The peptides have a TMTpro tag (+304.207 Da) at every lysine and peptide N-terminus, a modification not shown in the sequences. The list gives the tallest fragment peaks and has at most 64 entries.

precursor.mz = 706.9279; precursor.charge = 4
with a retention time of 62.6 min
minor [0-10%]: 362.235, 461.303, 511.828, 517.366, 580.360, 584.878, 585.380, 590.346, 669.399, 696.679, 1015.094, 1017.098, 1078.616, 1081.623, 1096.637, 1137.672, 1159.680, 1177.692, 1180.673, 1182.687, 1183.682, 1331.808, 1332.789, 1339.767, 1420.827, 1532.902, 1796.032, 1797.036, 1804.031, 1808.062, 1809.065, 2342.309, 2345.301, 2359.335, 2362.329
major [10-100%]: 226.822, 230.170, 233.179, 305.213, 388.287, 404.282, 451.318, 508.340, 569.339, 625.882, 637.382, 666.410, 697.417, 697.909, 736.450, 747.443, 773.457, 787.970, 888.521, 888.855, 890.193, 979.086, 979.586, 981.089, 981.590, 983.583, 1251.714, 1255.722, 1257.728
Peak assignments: 451.318 (y1), 508.340 (y2), 637.382 (y3), 736.450 (y4), 584.878 (y5++), 1331.808 (y6), 666.410 (y6++), 787.970 (y9++), 1182.687 (y13++), 362.235 (b1), 461.303 (b2), 590.346 (b3), 511.828 (b4++), 1137.672 (b5), 569.339 (b5++), 625.882 (b6++), 669.399 (b7++), 697.909 (b8++), 747.443 (b9++), 305.213 (intact tag), 585.380 (y5++ isotope)
Candidate peptides:
1. GVEKDISGVYKVEGK | very high
Theoretical neutral mass: 2823.6852 Da
Share of listed intensity explained: 28%
Cleavages seen: 14 of 14
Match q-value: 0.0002
Species: Bdellovibrio bacteriovorus
Precursor neutral mass: 2823.682 Da

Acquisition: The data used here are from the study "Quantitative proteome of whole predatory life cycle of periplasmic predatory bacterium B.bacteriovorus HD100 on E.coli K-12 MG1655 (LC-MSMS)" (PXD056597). Origin (species): Bdellovibrio bacteriovorus HD100. The sample: strain: HD100 and K-12 MG1655; material: cell pellet; genotype: wild type; medium: Ca/HEPES buffer. The protein sample was treated with trypsin for digestion. Instrument for these spectra: Orbitrap Fusion Lumos.